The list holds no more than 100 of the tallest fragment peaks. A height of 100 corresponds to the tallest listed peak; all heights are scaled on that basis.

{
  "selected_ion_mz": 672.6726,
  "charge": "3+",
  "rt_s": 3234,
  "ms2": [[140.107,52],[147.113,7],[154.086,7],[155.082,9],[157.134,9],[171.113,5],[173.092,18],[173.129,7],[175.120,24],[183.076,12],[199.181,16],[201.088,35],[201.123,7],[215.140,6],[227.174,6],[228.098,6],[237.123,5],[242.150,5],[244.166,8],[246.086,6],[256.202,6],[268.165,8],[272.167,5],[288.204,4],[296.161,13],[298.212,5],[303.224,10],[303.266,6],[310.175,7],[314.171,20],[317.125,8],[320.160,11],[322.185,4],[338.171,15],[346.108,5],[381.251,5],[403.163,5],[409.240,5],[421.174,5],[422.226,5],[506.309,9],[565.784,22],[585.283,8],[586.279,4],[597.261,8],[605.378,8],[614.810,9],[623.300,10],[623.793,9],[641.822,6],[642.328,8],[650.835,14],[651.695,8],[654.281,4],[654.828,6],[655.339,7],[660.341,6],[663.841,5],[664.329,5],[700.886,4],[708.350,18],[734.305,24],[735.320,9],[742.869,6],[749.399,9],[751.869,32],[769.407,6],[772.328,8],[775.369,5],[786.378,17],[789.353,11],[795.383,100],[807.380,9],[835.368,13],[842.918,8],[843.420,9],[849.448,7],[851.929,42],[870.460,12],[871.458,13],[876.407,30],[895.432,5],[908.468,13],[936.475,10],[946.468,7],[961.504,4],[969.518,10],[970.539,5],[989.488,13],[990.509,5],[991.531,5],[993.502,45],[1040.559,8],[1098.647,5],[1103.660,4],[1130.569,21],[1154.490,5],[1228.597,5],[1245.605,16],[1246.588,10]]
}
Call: EALLSSAVDHGSDEVK(prop)FR
ID confidence: 85%
Also possible: n/a
Elemental formula: C87H138N24O31; Mass error: -0.0 ppm; Share of listed intensity explained: 48%; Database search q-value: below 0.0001; Protein match: T-complex protein 1 subunit beta (CCT2, P78371); Species: Homo sapiens
Peaks accounted for: AV internal = 171.11 | a2 = 173.09 | LS-28 internal = 173.13 | y1 = 175.12 | b2-18 = 183.08 | LL-28 internal = 199.18 | b2 = 201.09 | LS internal = 201.12 | LL internal = 227.17 | b3-18 = 296.16 | ALL internal = 298.21 | b3 = 314.17 | y2 = 322.19 | y3 = 506.31 | y9(2+) = 565.78 | y4 = 605.38 | y10(2+) = 623.30 | y12(2+) = 708.35 | y13-18(2+) = 742.87 | y13(2+) = 751.87 | y14-18(2+) = 786.38 | y14(2+) = 795.38 | y15-18(2+) = 842.92 | y15-17(2+) = 843.42 | y6 = 849.45 | y15(2+) = 851.93 | y16(2+) = 908.47 | y7 = 936.48 | y8 = 993.50 | y9 = 1130.57

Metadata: The sample is from Homo sapiens. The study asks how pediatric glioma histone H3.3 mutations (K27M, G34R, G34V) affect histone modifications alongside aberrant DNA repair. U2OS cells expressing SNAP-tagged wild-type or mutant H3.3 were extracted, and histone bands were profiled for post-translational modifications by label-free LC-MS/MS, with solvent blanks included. Conditions of this sample: strain: U2OS; material: cells (histone gel bands from total extract). Protein digestion was performed with trypsin. Acquisition: HCD on Q Exactive HF.